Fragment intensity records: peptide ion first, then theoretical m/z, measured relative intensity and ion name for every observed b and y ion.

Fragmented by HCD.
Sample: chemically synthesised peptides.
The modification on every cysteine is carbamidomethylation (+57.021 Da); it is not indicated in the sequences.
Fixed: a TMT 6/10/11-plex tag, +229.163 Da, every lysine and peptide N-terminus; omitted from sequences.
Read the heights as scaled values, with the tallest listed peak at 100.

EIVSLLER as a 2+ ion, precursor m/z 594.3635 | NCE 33
175.119 ... 100 (y1)
304.162 ... 5 (y2)
359.213 ... 35 (b1)
417.246 ... 3 (y3)
472.297 ... 20 (b2)
530.330 ... 3 (y4)
571.365 ... 23 (b3)
617.362 ... 10 (y5)
658.397 ... 23 (b4)
716.430 ... 14 (y6)
771.481 ... 35 (b5)
829.514 ... 19 (y7)
884.565 ... 22 (b6)
1013.608 ... 25 (b7)

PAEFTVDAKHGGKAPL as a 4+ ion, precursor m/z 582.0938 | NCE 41
132.102 ... 8 (y1)
229.155 ... 40 (y2)
386.250 ... 9 (y6++)
398.260 ... 29 (b2)
446.287 ... 17 (y9+++)
454.779 ... 13 (y7++)
484.629 ... 6 (y10+++)
527.303 ... 100 (b3)
633.408 ... 15 (y8++)
668.927 ... 30 (y9++)
674.371 ... 54 (b4)
676.061 ... 6 (b13+++)
699.740 ... 8 (b14+++)
709.408 ... 42 (b9++)
714.471 ... 12 (y5)
726.440 ... 35 (y10++)
771.493 ... 45 (y6)
775.419 ... 33 (b5)
775.975 ... 13 (y11++)
777.938 ... 5 (b10++)
826.498 ... 10 (y12++)
874.487 ... 5 (b6)
908.552 ... 17 (y7)
964.554 ... 5 (y14++)
989.514 ... 24 (b7)

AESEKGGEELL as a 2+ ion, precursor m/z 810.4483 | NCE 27
301.207 ... 8 (b1)
430.250 ... 13 (b2)
502.295 ... 10 (b5++)
517.282 ... 2 (b3)
530.806 ... 5 (b6++)
559.316 ... 4 (b7++)
623.838 ... 30 (b8++)
646.325 ... 7 (b4)
688.359 ... 71 (b9++)
744.901 ... 100 (b10++)
974.572 ... 5 (y7)
1190.647 ... 5 (y9)
1319.689 ... 3 (y10)

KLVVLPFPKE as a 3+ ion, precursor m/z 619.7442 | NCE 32
294.218 ... 2 (b1++)
301.689 ... 7 (y3++)
350.760 ... 9 (b2++)
375.223 ... 2 (y4++)
400.294 ... 36 (b3++)
423.750 ... 12 (y5++)
449.828 ... 64 (b4++)
480.292 ... 5 (y6++)
505.318 ... 2 (y2)
506.370 ... 100 (b5++)
554.897 ... 5 (b6++)
587.428 ... 1 (b1)
602.371 ... 48 (y3)
628.431 ... 14 (b7++)
700.512 ... 1 (b2)
749.440 ... 7 (y4)
799.581 ... 4 (b3)
846.492 ... 49 (y5)
898.649 ... 7 (b4)
959.576 ... 7 (y6)
1011.733 ... 10 (b5)
1058.645 ... 5 (y7)
1255.854 ... 2 (b7)

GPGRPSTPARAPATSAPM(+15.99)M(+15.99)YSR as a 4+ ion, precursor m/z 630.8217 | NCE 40
175.119 ... 48 (y1)
262.151 ... 9 (y2)
287.192 ... 19 (b1)
299.187 ... 100 (b4++)
391.230 ... 3 (b6++)
402.902 ... 36 (b10+++)
408.673 ... 6 (y6++)
425.214 ... 17 (y3)
426.581 ... 7 (b11+++)
441.266 ... 29 (b3)
441.753 ... 16 (b7++)
482.611 ... 3 (b13+++)
516.293 ... 4 (b14+++)
525.798 ... 16 (b9++)
545.304 ... 21 (b15+++)
568.983 ... 52 (b16+++)
597.367 ... 8 (b4)
601.334 ... 20 (b17+++)
639.367 ... 16 (b11++)
650.346 ... 16 (b18+++)
816.338 ... 5 (y6)
817.452 ... 14 (b15++)
852.971 ... 19 (b16++)

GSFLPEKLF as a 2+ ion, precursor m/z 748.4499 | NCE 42
287.192 ... 19 (b1)
374.224 ... 54 (b2)
521.292 ... 100 (b3)
609.368 ... 17 (b7++)
634.376 ... 78 (b4)
636.428 ... 22 (y3)
665.910 ... 3 (b8++)
765.471 ... 4 (y4)
860.472 ... 13 (b6)
862.524 ... 54 (y5)
975.608 ... 6 (y6)
1122.676 ... 2 (y7)

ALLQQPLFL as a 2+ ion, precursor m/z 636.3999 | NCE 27
279.170 ... 44 (y2)
392.254 ... 65 (y3)
414.291 ... 5 (b2)
489.307 ... 33 (y4)
527.375 ... 12 (b3)
617.366 ... 1 (y5)
655.434 ... 21 (b4)
783.493 ... 100 (b5)
993.629 ... 26 (b7)

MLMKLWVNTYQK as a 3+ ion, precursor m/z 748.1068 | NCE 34
376.276 ... 25 (y1)
481.800 ... 25 (b4++)
504.334 ... 25 (y2)
538.342 ... 50 (b5++)
631.382 ... 100 (b6++)
667.398 ... 25 (y3)
680.916 ... 75 (b7++)
737.938 ... 50 (b8++)
788.461 ... 25 (b9++)
882.488 ... 50 (y5)
981.557 ... 25 (y6)

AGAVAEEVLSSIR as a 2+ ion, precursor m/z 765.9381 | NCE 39
175.119 ... 100 (y1)
288.203 ... 15 (y2)
301.207 ... 66 (b1)
358.229 ... 40 (b2)
375.235 ... 12 (y3)
462.267 ... 14 (y4)
528.334 ... 64 (b4)
575.351 ... 10 (y5)
599.371 ... 41 (b5)
674.420 ... 34 (y6)
728.414 ... 46 (b6)
803.462 ... 22 (y7)
857.457 ... 75 (b7)
932.505 ... 10 (y8)
956.525 ... 33 (b8)
1003.542 ... 26 (y9)
1069.609 ... 12 (b9)
1102.610 ... 15 (y10)
1156.641 ... 5 (b10)
1173.647 ... 6 (y11)
1230.669 ... 23 (y12)
1243.673 ... 1 (b11)